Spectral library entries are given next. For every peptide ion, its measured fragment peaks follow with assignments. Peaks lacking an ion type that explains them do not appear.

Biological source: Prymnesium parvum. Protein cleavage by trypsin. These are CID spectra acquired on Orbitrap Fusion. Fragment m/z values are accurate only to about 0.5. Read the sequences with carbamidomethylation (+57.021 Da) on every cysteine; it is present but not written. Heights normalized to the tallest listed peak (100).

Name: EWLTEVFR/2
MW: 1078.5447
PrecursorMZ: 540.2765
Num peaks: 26
175.14 24 y1
288.10 5 a2
298.14 19 b2-H2O
316.16 12 b2
322.19 100 y2
382.71 12 y6(2+)
411.20 42 b3-H2O
412.21 10 b3-H2O isotope
421.29 70 y3
422.19 19 y3 isotope
429.14 5 b3
512.27 59 b4-H2O
513.22 19 b4-H2O isotope
531.24 62 precursor-H2O(2+)
550.36 68 y4
551.34 17 y4 isotope
641.26 26 b5-H2O
642.22 4 b5-H2O isotope
651.36 78 y5
652.35 30 y5 isotope
659.29 3 b5
740.41 61 b6-H2O
741.37 23 b6-H2O isotope
758.38 4 b6
764.50 31 y6
765.38 15 y6 isotope
Confidence in the match: 99%

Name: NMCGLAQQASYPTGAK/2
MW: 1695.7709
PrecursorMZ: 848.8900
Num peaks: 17
473.21 100 y5
559.19 52 b5-NH3
576.12 17 b5
636.34 28 y6
723.46 60 y7
775.26 18 b7
794.30 64 y8
795.29 28 y8 isotope
839.92 54 precursor-H2O(2+)
903.24 24 b8
922.39 41 y9
974.50 23 b9
1050.73 32 y10
1121.56 73 y11
1206.50 40 b11-H2O
1224.38 42 b11
1291.60 43 y13
Confidence in the match: 99%

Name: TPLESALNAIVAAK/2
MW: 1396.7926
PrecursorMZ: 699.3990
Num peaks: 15
284.21 35 a3
289.10 28 y3
388.23 34 y4
441.24 76 b4
528.46 30 b5
599.37 30 b6
600.37 32 y12(2+)
686.40 78 y7
690.42 50 precursor-H2O(2+)
799.39 44 y8
852.57 38 y9-H2O
870.60 35 y9
957.48 63 y10
1086.65 100 y11
1251.62 29 b13
Confidence in the match: 99%

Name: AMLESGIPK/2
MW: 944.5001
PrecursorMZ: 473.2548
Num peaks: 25
175.14 29 a2
203.09 41 b2
226.19 6 y2-H2O
244.21 73 y2
316.15 12 b3
357.19 4 y3
372.27 16 y7(2+)
414.29 6 y4
437.76 3 y8(2+)
445.27 9 b4
446.26 3 b4 isotope
501.33 11 y5
502.39 4 y5 isotope
532.18 4 b5
589.35 4 b6
630.40 29 y6
631.38 10 y6 isotope
674.37 4 a7
684.30 7 b7-H2O
685.34 2 b7-H2O isotope
702.37 60 b7
703.39 23 b7 isotope
743.47 100 y7
744.48 46 y7 isotope
799.43 2 b8
Confidence in the match: 99%

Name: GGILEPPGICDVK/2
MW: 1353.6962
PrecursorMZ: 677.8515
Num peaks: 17
313.26 4 a4
341.23 6 b4
361.23 1 y3
442.31 12 a5
452.21 8 b5-H2O
470.30 53 b5
521.19 3 y4
564.23 4 y10(2+)
567.46 2 b6
668.81 4 precursor-H2O(2+)
788.47 3 y7
789.51 1 y7 isotope
834.54 3 b9
885.43 100 y8
886.47 40 y8 isotope
1014.54 13 y9
1015.50 5 y9 isotope
Confidence in the match: 99%